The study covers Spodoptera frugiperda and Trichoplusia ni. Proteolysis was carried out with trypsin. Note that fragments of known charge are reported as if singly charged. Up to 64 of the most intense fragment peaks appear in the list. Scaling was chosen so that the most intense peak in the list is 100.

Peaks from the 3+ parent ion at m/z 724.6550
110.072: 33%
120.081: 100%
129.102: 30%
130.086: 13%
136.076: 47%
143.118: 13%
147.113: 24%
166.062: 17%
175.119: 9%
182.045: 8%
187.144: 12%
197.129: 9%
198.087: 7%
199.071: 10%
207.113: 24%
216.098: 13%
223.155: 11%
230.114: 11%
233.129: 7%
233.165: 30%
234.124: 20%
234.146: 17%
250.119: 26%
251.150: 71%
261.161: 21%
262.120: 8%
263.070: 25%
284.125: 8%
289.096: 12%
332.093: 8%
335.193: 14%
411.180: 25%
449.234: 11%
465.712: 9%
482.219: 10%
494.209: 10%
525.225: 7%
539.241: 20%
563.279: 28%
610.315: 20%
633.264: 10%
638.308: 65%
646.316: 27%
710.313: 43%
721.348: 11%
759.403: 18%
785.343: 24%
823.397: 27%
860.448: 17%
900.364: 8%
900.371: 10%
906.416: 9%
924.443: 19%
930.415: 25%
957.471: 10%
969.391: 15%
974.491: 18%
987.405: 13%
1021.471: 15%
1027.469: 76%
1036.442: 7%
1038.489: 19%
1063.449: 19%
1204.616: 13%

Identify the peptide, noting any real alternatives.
{"LHC(cam)AGVM(ox)DSFNTLM(ox)NNTSK": "very strong, 99%"}

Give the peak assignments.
{"imm H": 110.07, "imm F": 120.08, "y1-H2O": 129.10, "y1-NH3": 130.09, "y1": 147.11, "internal NT-H2O": 198.09, "internal NT": 216.10, "a2": 223.16, "internal FN-CO": 234.12, "y2": 234.15, "b2": 251.15, "internal FN": 262.12, "internal M(ox)D": 263.07, "internal C(cam)AG": 289.10, "y3": 335.19, "b3": 411.18, "y4": 449.23, "b4": 482.22, "b9(2+)": 494.21, "b5": 539.24, "y5": 563.28, "a6": 610.32, "b6": 638.31, "y6-CH4SO": 646.32, "y6": 710.31, "b7-CH4SO": 721.35, "y7-CH4SO": 759.40, "b7": 785.34, "y7": 823.40, "y8-CH4SO": 860.45, "b8": 900.37, "y8": 924.44, "b9-H2O": 969.39, "y9-CH4SO": 974.49, "b9": 987.41, "y9-NH3": 1021.47, "y9": 1038.49}

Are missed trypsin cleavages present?
No, none.

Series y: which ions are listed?
y1, y2, y3, y4, y5, y6, y7, y8 and y9.

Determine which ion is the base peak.
It is imm F at m/z 120.081: the immonium ion of phenylalanine.

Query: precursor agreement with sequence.
Since the calculated m/z is 724.6555, the error works out to -0.6 ppm.